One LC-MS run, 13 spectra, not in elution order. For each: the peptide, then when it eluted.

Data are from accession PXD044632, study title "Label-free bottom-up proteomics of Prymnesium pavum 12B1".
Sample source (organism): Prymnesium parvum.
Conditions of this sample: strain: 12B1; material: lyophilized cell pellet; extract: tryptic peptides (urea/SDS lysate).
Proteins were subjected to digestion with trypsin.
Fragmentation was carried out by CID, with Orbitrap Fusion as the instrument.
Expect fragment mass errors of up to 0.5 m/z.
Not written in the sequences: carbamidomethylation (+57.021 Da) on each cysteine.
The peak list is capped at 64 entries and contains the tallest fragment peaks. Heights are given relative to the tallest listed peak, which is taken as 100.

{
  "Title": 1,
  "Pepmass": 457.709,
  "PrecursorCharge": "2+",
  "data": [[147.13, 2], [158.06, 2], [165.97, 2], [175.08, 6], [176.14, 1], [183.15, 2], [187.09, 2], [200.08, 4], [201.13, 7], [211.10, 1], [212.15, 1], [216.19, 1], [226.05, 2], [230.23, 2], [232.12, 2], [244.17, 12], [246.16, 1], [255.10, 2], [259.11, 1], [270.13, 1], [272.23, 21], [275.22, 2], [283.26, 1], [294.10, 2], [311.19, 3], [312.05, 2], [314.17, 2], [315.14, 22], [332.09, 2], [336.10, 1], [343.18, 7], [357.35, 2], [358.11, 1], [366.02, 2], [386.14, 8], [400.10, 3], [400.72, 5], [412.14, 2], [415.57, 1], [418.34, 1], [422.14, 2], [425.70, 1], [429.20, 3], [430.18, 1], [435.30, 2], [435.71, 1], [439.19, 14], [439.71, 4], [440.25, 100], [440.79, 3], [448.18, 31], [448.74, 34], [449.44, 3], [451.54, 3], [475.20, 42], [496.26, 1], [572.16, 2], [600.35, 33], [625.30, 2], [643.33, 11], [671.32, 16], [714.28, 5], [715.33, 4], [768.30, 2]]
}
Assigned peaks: 175.08 (y1) | 244.17 (b3) | 255.10 (y2-NH3) | 272.23 (y2) | 315.14 (b4) | 343.18 (y3) | 400.72 (y7 2+) | 429.20 (y8 2+) | 440.25 (y4) | 448.74 (p-H2O 2+) | 475.20 (b5) | 572.16 (b6) | 600.35 (y5) | 625.30 (b7-H2O) | 643.33 (b7) | 671.32 (y6)
Shortlist:
  GGEACPAPR, 99%
Retention time: 9.9 min

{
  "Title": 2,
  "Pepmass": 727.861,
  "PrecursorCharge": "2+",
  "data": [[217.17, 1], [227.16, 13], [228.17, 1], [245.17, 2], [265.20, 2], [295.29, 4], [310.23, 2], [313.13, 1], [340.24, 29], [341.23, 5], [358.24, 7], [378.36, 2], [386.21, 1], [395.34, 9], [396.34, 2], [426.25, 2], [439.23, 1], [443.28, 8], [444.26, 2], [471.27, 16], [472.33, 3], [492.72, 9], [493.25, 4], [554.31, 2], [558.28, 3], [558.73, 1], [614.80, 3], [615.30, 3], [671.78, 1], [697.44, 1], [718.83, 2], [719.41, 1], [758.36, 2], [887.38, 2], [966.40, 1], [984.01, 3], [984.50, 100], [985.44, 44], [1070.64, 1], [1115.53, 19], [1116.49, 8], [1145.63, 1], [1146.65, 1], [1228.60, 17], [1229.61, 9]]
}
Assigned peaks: 227.16 (b2) | 340.24 (b3) | 439.23 (y3) | 443.28 (a4) | 471.27 (b4) | 472.33 (b4 iso1) | 492.72 (y8 2+) | 558.28 (y9 2+) | 614.80 (y10 2+) | 718.83 (p-H2O 2+) | 984.50 (y8) | 985.44 (y8 iso1) | 1115.53 (y9) | 1116.49 (y9 iso1) | 1228.60 (y10) | 1229.61 (y10 iso1)
Shortlist:
  LLLMPEGFDEYK, 99%
Retention time: 103.1 min

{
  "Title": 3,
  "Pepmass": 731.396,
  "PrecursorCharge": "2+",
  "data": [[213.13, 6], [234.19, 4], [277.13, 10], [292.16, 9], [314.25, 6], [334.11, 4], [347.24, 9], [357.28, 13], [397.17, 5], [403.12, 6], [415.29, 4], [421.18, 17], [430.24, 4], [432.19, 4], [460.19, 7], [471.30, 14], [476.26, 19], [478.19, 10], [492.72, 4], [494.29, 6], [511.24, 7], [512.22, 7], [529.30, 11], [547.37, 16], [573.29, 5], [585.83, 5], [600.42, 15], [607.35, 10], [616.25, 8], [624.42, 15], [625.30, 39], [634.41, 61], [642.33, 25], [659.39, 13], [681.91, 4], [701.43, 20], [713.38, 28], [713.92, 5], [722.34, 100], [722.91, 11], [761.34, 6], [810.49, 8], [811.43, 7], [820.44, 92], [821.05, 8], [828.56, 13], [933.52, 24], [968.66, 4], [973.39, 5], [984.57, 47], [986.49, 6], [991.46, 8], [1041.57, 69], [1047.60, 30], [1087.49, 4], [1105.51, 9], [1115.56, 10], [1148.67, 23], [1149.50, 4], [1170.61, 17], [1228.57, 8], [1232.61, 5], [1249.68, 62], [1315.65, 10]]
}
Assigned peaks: 213.13 (b2) | 234.19 (y2) | 314.25 (b3) | 347.24 (y3) | 397.17 (b4-H2O) | 415.29 (b4) | 476.26 (y4) | 511.24 (b5-H2O) | 512.22 (b5-NH3) | 529.30 (b5) | 547.37 (y5) | 624.42 (b6-H2O) | 625.30 (y11 2+) | 634.41 (y6) | 642.33 (b6) | 681.91 (y12 2+) | 722.34 (p-H2O 2+) | 810.49 (b7-H2O) | 820.44 (y7) | 828.56 (b7) | 933.52 (y8) | 968.66 (b9-H2O) | 986.49 (b9) | 1047.60 (y9) | 1115.56 (b10) | 1148.67 (y10) | 1149.50 (y10 iso1) | 1228.57 (b11) | 1232.61 (y11-NH3) | 1249.68 (y11) | 1315.65 (b12)
Shortlist:
  VLTTNLWSAELSK, 99%
Retention time: 91.9 min

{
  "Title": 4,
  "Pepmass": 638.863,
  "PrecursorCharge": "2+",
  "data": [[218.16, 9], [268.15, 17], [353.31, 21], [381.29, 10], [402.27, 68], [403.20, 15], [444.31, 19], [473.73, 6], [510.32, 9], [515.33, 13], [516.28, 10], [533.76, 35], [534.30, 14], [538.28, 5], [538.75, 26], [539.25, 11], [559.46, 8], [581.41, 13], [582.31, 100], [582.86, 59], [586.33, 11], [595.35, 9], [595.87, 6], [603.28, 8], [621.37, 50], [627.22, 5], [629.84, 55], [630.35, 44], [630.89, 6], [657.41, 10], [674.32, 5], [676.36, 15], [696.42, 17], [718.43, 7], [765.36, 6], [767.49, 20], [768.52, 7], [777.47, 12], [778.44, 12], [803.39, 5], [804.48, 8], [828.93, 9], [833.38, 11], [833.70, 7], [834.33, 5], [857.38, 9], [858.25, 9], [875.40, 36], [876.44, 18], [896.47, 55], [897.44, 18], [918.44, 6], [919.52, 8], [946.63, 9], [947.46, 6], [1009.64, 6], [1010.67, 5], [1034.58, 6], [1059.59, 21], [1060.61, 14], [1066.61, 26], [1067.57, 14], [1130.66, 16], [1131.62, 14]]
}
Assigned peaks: 218.16 (y2) | 268.15 (b3) | 353.31 (a4) | 381.29 (b4) | 444.31 (y4) | 473.73 (b9 2+) | 510.32 (b5) | 533.76 (y10 2+) | 559.46 (y5) | 581.41 (b6) | 582.31 (y11 2+) | 629.84 (p-H2O 2+) | 696.42 (y6) | 718.43 (b7) | 767.49 (y7) | 768.52 (y7 iso1) | 833.38 (b8) | 896.47 (y8) | 897.44 (y8 iso1) | 918.44 (a9) | 946.63 (b9) | 947.46 (b9 iso1) | 1009.64 (y9) | 1059.59 (b10) | 1060.61 (b10 iso1) | 1066.61 (y10) | 1067.57 (y10 iso1) | 1130.66 (b11) | 1131.62 (b11 iso1)
Shortlist:
  LPGIEAHDLIAK, 99%
Retention time: 67.0 min

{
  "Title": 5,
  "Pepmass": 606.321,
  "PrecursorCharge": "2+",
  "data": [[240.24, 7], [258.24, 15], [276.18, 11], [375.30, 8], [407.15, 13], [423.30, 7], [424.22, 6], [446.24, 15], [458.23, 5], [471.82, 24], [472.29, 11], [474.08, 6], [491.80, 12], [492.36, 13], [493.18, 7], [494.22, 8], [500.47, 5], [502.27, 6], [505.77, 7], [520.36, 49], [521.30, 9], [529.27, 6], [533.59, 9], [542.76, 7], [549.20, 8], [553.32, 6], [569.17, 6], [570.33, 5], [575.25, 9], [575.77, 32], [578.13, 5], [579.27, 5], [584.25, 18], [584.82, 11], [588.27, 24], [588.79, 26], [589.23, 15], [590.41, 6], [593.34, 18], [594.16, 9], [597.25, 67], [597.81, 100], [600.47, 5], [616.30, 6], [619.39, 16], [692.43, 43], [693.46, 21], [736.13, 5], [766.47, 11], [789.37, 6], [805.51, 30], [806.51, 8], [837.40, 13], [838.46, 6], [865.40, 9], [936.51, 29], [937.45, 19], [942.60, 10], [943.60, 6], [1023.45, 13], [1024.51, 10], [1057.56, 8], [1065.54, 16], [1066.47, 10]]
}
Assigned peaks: 258.24 (y2-H2O) | 276.18 (y2) | 375.30 (y3) | 407.15 (b4) | 446.24 (y4) | 471.82 (y8 2+) | 502.27 (b5-H2O) | 520.36 (b5) | 521.30 (b5 iso1) | 529.27 (y9 2+) | 593.34 (y5) | 594.16 (y5 iso1) | 597.81 (p-H2O 2+) | 619.39 (b6) | 692.43 (y6) | 693.46 (y6 iso1) | 766.47 (b7) | 805.51 (y7) | 806.51 (y7 iso1) | 837.40 (b8) | 838.46 (b8 iso1) | 936.51 (b9) | 937.45 (b9 iso1) | 942.60 (y8) | 943.60 (y8 iso1) | 1057.56 (y9) | 1065.54 (b10) | 1066.47 (b10 iso1)
Shortlist:
  GPDHIVFAVEK, 99%
Retention time: 56.8 min

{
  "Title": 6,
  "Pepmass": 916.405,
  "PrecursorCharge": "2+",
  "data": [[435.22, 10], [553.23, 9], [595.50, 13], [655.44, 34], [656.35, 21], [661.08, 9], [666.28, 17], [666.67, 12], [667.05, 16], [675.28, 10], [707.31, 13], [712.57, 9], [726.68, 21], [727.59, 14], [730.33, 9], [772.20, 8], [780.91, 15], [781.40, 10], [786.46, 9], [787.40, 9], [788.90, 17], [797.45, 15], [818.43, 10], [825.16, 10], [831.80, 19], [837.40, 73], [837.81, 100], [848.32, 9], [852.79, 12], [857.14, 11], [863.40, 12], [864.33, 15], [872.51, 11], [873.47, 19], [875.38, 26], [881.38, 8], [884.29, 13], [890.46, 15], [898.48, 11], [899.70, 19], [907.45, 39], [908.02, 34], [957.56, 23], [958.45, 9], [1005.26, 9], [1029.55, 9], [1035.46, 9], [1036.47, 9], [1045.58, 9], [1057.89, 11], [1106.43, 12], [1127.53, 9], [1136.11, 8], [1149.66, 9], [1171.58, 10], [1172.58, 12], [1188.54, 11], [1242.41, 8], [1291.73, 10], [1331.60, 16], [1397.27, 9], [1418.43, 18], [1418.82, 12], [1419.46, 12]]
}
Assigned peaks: 435.22 (y3) | 655.44 (y5) | 666.28 (y11 2+) | 788.90 (y14 2+) | 797.45 (y7) | 837.81 (y15 2+) | 875.38 (b9) | 907.45 (p-H2O 2+) | 957.56 (y8) | 958.45 (y8 iso1) | 1035.46 (b10) | 1106.43 (b11) | 1171.58 (y10) | 1331.60 (y11) | 1418.82 (y12)
Shortlist:
  ASPSASCDVCAAGYFLR, 99%
Retention time: 87.2 min

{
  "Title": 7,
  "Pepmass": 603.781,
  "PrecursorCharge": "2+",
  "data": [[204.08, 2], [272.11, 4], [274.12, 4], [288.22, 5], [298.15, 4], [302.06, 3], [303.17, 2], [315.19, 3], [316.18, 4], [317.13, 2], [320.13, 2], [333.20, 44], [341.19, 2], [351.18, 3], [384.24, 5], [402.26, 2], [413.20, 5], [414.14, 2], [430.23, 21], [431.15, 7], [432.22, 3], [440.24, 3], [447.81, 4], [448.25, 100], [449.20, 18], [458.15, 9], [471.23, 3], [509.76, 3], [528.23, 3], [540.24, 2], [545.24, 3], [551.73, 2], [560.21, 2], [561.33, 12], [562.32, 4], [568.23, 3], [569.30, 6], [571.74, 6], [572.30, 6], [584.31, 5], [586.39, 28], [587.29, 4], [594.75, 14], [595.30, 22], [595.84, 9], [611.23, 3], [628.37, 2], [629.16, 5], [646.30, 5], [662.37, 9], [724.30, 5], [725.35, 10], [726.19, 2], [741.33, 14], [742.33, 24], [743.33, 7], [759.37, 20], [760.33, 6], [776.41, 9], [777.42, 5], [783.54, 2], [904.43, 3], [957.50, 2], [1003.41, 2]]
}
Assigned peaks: 204.08 (y2) | 333.20 (y3-H2O) | 351.18 (y3) | 413.20 (b4-H2O) | 430.23 (y4-H2O) | 448.25 (y4) | 449.20 (y4 iso1) | 509.76 (y9 2+) | 528.23 (b5-NH3) | 545.24 (b5) | 561.33 (y5) | 562.32 (y5 iso1) | 594.75 (p-H2O 2+) | 629.16 (b6-NH3) | 646.30 (b6) | 662.37 (y6) | 741.33 (b7-H2O) | 742.33 (b7-NH3) | 743.33 (b7-NH3 iso1) | 759.37 (b7) | 760.33 (b7 iso1) | 776.41 (y7) | 777.42 (y7 iso1) | 904.43 (y8) | 1003.41 (b9)
Shortlist:
  MGNQNTLPM[Oxidation]GK, 99%
Retention time: 25.6 min

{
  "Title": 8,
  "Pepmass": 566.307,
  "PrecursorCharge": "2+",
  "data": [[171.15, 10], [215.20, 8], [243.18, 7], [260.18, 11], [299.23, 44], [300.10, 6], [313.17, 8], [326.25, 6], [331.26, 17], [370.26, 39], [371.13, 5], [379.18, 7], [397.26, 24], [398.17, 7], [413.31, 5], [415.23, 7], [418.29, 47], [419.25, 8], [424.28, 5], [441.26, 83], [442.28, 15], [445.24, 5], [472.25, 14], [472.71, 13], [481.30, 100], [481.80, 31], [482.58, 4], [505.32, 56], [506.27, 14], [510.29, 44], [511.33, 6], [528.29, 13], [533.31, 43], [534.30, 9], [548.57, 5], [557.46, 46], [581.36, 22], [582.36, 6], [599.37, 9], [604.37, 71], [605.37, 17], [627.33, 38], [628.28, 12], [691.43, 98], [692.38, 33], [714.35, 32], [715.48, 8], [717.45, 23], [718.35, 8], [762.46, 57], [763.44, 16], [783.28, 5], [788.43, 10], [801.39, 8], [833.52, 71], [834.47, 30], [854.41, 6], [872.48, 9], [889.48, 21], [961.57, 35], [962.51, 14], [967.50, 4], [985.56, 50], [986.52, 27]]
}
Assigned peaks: 171.15 (b2) | 243.18 (y2-NH3) | 260.18 (y2) | 299.23 (b3) | 313.17 (y3-H2O) | 331.26 (y3) | 370.26 (b4) | 371.13 (b4 iso1) | 413.31 (a5) | 418.29 (y4) | 419.25 (y4 iso1) | 424.28 (b5-NH3) | 441.26 (b5) | 442.28 (b5 iso1) | 472.25 (y9-H2O 2+) | 481.30 (y9 2+) | 505.32 (y5) | 506.27 (y5 iso1) | 557.46 (p-H2O 2+) | 599.37 (a6) | 627.33 (b6) | 628.28 (b6 iso1) | 691.43 (y6) | 692.38 (y6 iso1) | 714.35 (b7) | 715.48 (b7 iso1) | 762.46 (y7) | 763.44 (y7 iso1) | 783.28 (b8-H2O) | 801.39 (b8) | 833.52 (y8) | 834.47 (y8 iso1) | 854.41 (b9-H2O) | 872.48 (b9) | 961.57 (y9) | 962.51 (y9 iso1) | 967.50 (b10-H2O) | 985.56 (b10) | 986.52 (b10 iso1)
Shortlist:
  AVQAAWSSAIK, 99%
Retention time: 61.9 min

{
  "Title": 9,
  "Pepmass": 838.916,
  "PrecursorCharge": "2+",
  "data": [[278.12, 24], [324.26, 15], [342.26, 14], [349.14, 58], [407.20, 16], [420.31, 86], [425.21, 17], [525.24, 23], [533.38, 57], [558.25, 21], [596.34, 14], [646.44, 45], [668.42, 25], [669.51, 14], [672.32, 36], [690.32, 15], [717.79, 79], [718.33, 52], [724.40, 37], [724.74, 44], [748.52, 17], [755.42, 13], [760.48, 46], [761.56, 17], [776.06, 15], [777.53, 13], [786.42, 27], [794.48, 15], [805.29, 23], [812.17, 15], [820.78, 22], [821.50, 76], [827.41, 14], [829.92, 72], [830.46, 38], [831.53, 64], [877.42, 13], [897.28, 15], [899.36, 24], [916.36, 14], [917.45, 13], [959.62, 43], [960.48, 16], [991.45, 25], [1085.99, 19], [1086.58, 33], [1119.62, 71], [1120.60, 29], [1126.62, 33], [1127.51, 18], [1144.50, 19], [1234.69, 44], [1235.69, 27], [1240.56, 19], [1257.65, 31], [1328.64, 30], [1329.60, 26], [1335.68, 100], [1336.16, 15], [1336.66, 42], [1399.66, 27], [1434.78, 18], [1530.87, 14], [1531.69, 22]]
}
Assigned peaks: 278.12 (y2) | 324.26 (b3-H2O) | 342.26 (b3) | 349.14 (y3) | 420.31 (y4) | 425.21 (b4-H2O) | 533.38 (y5) | 558.25 (b5) | 646.44 (y6) | 668.42 (y12 2+) | 690.32 (a6) | 717.79 (y13 2+) | 718.33 (b6) | 760.48 (y7) | 761.56 (y7 iso1) | 829.92 (p-H2O 2+) | 831.53 (y8) | 899.36 (b8-H2O) | 917.45 (b8) | 959.62 (y9) | 960.48 (y9 iso1) | 1119.62 (y10) | 1120.60 (y10 iso1) | 1144.50 (b10) | 1234.69 (y11) | 1235.69 (y11 iso1) | 1240.56 (b11-NH3) | 1257.65 (b11) | 1328.64 (b12) | 1329.60 (b12 iso1) | 1335.68 (y12) | 1399.66 (b13) | 1434.78 (y13) | 1530.87 (b14 or y14-NH3)
Shortlist:
  EIVTDCQANLLAAMK, 99%
Retention time: 91.8 min

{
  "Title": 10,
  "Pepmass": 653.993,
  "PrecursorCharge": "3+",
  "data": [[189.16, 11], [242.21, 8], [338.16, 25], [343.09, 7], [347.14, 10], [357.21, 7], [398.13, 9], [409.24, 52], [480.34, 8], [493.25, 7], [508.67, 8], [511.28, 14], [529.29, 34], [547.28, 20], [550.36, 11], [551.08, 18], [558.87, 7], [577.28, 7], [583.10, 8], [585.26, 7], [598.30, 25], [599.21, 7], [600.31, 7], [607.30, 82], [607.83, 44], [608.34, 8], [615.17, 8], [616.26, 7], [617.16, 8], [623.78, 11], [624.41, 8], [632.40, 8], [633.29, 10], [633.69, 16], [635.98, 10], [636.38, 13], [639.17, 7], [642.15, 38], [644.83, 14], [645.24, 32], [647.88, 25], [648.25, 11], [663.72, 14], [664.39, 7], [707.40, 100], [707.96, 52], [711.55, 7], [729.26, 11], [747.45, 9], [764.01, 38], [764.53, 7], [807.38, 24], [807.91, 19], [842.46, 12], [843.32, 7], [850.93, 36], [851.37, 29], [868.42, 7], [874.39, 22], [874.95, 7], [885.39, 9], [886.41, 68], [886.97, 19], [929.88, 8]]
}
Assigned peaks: 189.16 (b2) | 242.21 (b3-H2O) | 343.09 (y3) | 347.14 (b4) | 529.29 (b6-H2O) | 547.28 (b6) | 558.87 (y10 2+) | 607.30 (y11 2+) | 648.25 (p-H2O 3+) | 663.72 (y12 2+) | 707.40 (y13 2+) | 747.45 (b8) | 764.01 (y14 2+) | 807.38 (y15 2+) | 850.93 (y16 2+) | 868.42 (y8) | 886.41 (y17 2+) | 929.88 (y18 2+)
Shortlist:
  TSASSLSIPFTTHSAEAPR, 99%
Retention time: 73.4 min

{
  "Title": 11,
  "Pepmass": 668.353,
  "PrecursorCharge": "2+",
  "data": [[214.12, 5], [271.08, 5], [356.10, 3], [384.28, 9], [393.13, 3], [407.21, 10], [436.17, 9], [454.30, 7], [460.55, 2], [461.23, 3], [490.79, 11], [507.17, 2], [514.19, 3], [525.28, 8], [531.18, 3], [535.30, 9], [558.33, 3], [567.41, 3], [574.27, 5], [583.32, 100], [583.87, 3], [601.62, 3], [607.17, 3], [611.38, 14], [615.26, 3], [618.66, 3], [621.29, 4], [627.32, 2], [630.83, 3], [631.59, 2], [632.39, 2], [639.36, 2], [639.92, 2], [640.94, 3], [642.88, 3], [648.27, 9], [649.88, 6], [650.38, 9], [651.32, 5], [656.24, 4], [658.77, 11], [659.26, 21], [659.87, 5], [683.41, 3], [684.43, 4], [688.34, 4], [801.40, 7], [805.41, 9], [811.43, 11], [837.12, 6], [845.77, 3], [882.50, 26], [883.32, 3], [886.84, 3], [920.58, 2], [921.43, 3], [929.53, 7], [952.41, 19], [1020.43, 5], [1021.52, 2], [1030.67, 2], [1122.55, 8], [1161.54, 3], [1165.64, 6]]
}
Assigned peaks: 407.21 (y3) | 436.17 (b5-H2O) | 454.30 (b5) | 525.28 (b6) | 535.30 (y4) | 583.32 (y10 2+) | 648.27 (y5) | 659.26 (p-H2O 2+) | 688.34 (b7) | 801.40 (b8) | 811.43 (y6) | 882.50 (y7) | 883.32 (y7 iso1) | 929.53 (b9) | 1030.67 (b10) | 1161.54 (b11) | 1165.64 (y10)
Shortlist:
  VAPSVAYIQTMR, 99%
Retention time: 74.8 min

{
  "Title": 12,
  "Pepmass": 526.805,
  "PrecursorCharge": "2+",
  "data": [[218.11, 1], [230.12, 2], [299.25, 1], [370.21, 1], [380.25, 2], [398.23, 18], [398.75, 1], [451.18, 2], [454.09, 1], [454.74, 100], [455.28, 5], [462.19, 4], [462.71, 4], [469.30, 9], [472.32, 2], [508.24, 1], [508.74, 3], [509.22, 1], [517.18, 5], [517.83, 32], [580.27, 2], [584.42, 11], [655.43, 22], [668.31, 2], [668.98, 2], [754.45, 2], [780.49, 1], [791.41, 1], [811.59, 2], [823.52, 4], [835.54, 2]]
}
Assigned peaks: 380.25 (b5-H2O) | 398.23 (b5) | 454.74 (y10 2+) | 469.30 (b6) | 517.83 (p-H2O 2+) | 584.42 (y6) | 655.43 (y7) | 811.59 (y9) | 835.54 (b10)
Shortlist:
  GSPGVAPGLVAK, 99%
Retention time: 43.8 min

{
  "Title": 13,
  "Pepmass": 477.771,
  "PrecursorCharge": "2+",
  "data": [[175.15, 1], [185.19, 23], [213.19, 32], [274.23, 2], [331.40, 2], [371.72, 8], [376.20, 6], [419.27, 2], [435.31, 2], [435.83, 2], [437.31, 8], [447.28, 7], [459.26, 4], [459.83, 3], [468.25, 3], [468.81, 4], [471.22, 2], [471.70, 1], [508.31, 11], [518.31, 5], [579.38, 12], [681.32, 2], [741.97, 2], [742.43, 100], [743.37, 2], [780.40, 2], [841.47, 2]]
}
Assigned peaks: 175.15 (y1) | 185.19 (a2) | 213.19 (b2) | 274.23 (y2) | 371.72 (y6 2+) | 376.20 (b3) | 437.31 (y3) | 447.28 (b4) | 468.81 (p-H2O 2+) | 508.31 (y4) | 518.31 (b5) | 579.38 (y5) | 742.43 (y6) | 743.37 (y6 iso1) | 780.40 (b7)
Shortlist:
  IVYAAYVR, 99%
Retention time: 57.3 min